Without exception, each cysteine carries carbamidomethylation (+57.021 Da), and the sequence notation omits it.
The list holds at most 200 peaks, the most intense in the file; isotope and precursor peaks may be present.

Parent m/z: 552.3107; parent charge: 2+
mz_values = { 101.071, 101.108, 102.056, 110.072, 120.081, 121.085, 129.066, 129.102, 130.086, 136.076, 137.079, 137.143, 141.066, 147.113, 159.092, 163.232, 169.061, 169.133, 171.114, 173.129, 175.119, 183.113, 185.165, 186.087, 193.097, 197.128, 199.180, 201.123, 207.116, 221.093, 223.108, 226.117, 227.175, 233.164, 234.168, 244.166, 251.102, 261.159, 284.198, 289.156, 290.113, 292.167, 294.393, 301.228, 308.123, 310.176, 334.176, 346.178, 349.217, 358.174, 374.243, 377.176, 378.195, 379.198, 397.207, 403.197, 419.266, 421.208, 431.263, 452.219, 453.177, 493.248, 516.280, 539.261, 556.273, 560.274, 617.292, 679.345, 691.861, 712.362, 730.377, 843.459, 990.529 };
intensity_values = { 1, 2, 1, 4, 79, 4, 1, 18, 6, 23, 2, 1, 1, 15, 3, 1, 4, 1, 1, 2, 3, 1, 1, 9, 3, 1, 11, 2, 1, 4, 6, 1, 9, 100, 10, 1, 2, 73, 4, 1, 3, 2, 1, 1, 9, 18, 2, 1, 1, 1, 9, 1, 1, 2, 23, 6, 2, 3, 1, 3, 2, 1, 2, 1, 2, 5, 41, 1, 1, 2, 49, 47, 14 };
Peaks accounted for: 233.164 = a2+; 120.081 = immonium F; 261.159 = b2+; 730.377 = y6+; 843.459 = y7+; 617.292 = y5+; 397.207 = y3+; 136.076 = immonium Y; 310.176 = y2+; 129.102 = y1-H2O+; 147.113 = y1+; 990.529 = y8+; 199.180 = internal-IL-CO; 234.168 = a2+ M+1; 374.243 = b3+; 227.175 = internal-IL; 308.123 = internal-GYS; 130.086 = y1-NH3+; 223.108 = internal-YS-CO; 560.274 = y4+; 221.093 = internal-GY; 284.198 = internal-ILG; 121.085 = immonium F M+1; 290.113 = internal-GYS-H2O; 193.097 = internal-GY-CO; 421.208 = internal-LGYS; 137.079 = immonium Y M+1; 292.167 = y2-H2O+; 251.102 = internal-YS; 334.176 = internal-LGY; 379.198 = y3-H2O+; 101.108 = immonium K; 712.362 = y6-H2O+; 431.263 = internal-FILG; 171.114 = internal-LG
Proposed peptides:
1. IFILGYSYK: 0.99
Chemical formula: C56H82N10O13
Precursor error: +0.5 ppm
Intensity explained: 90%
Source protein: Phosphatidylinositol/phosphatidylcholine transfer protein (DASC09_051690, A0AAV5QTL2)
Observed mass: 1102.607 Da
Order taken from the database: none

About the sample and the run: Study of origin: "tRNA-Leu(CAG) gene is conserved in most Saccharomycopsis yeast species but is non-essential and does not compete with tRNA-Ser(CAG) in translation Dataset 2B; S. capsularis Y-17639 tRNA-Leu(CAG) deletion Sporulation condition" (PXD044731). Organism of origin: Saccharomycopsis capsularis. Sample details: strain: NRRL Y-17639; genotype: tRNA-Leu(CAG) deletion; material: cells; treatment: sporulation condition; medium: YM agar; time: 24 days at 25 °C. Protein cleavage by trypsin. These spectra were measured on Q Exactive. Fragment m/z values are singly charged equivalents where a charge could be assigned, and as recorded otherwise.